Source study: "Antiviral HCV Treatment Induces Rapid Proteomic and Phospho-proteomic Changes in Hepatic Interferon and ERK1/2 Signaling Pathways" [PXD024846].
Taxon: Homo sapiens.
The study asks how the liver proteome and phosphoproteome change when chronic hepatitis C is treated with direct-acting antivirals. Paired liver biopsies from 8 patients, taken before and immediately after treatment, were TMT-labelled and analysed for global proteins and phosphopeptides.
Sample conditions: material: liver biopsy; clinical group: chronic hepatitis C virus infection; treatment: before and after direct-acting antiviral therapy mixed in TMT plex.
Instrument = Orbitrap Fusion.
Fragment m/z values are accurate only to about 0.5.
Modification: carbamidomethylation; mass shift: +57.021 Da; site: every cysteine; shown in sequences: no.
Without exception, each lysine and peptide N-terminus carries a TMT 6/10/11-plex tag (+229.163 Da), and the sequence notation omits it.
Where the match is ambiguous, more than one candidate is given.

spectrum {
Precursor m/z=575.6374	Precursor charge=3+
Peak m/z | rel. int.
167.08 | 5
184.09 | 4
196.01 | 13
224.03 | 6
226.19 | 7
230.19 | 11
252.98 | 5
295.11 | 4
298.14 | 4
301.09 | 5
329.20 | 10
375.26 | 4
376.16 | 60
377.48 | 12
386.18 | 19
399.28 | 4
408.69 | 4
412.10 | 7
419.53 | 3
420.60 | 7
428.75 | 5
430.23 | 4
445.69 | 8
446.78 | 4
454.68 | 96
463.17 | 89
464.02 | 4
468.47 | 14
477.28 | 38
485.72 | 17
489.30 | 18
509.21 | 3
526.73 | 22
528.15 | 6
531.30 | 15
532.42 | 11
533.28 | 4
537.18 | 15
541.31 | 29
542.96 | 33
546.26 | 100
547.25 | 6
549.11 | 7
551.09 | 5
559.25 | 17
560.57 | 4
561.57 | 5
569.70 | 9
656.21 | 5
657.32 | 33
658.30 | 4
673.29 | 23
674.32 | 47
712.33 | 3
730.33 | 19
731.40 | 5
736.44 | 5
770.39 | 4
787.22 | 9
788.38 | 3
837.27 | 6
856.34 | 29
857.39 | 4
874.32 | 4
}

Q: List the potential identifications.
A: VTENGGS(+79.97)PQGIK (0.99)

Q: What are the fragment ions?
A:
- 301.09: a1
- 329.20: b1
- 376.16: y1
- 386.18: y5^2
- 428.75: b7-98^2
- 430.23: b2
- 477.28: b8-98^2
- 489.30: y2
- 526.73: y8^2
- 531.30: a3
- 541.31: b9-98^2 or b3-18
- 542.96: precursor-98^3
- 546.26: y3
- 547.25: y3 13C
- 559.25: b3
- 657.32: y4-17
- 658.30: y4-17 13C
- 673.29: b4
- 674.32: y4
- 712.33: b5-18
- 730.33: b5
- 731.40: b5 13C
- 787.22: b6
- 788.38: b6 13C
- 856.34: b7-98
- 857.39: b7-98 13C